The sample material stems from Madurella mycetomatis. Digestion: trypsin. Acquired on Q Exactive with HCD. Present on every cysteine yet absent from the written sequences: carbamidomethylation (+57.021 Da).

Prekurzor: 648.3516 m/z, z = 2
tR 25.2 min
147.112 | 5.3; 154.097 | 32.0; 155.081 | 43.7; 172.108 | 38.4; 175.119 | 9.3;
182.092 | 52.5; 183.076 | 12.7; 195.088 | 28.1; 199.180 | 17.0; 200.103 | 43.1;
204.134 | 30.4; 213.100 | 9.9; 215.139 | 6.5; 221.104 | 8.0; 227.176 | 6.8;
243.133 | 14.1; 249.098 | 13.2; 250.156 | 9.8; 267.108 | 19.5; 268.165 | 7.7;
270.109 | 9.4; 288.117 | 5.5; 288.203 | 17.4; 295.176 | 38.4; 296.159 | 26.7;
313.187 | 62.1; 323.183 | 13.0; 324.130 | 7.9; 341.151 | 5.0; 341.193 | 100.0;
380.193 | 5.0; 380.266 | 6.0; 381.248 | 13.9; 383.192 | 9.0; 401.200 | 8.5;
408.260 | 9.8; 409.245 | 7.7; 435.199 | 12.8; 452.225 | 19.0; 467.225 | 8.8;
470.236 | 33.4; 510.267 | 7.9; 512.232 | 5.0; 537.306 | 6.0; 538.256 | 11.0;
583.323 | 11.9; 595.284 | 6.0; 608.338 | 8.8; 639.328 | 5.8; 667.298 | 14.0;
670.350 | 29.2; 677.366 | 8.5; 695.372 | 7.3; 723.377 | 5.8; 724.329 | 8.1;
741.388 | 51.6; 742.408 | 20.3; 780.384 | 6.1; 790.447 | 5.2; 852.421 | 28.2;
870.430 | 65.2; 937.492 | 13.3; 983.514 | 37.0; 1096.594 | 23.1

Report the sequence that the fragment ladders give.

In neutral form, the 2+ precursor at m/z 648.3516 has a mass of 1294.689 Da.

y ladder, read from the C-terminal end, beginning with water plus a proton (19.018):
y1 147.112: +128.094 = K
y2 204.134: +57.022 = G
y3 341.193: +137.059 = H
y4 470.236: +129.043 = E
y5 583.323: +113.087 = L/I
y6 670.350: +87.027 = S
y7 741.388: +71.038 = A
y8 870.430: +129.042 = E
y9 983.514: +113.084 = L/I
y10 1096.594: +113.080 = L/I
Final y -> MH+: 199.10 = a mass that would fit A + Q

b series, N-terminal residue first, counted from a proton (1.007):
b2 200.103: +199.096 = a mass that would fit A + Q
b3 313.187: +113.084 = L/I

So far the sequence reads <gap 199.096>LLEASLEHGK, with masses in place of the unread parts. I and L are not distinguished.

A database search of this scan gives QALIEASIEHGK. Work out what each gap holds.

- QA: calculated 199.096, observed 199.096
Peptide mass: 1294.688 Da (calculated).

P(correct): 99%
Annotation: y1 147.112; a2 172.108; b2-H2O 182.092; b2-NH3 183.076; internal HG 195.088; internal LI-CO 199.180; b2 200.103; y2 204.134; internal IE-CO 215.139; internal LI 227.176; internal IE 243.133; internal EH-H2O 249.098; internal EH 267.108; internal EAS-H2O 270.109; internal EAS 288.117; b3-H2O 295.176; b3-NH3 296.159; b3 313.187; y3-H2O 323.183; internal EHG 324.130; y3 341.193; internal IEH 380.193; internal IEAS 401.200; b4-H2O 408.260; b4-NH3 409.245; y4-H2O 452.225; internal SIEH 467.225; y4 470.236; b5-H2O 537.306; y5 583.323; b6-H2O 608.338; y6 670.350; b7-H2O 695.372; y7-H2O 723.377; y7 741.388; y8-H2O 852.421; y8 870.430; b9-H2O 937.492; y9 983.514; y10 1096.594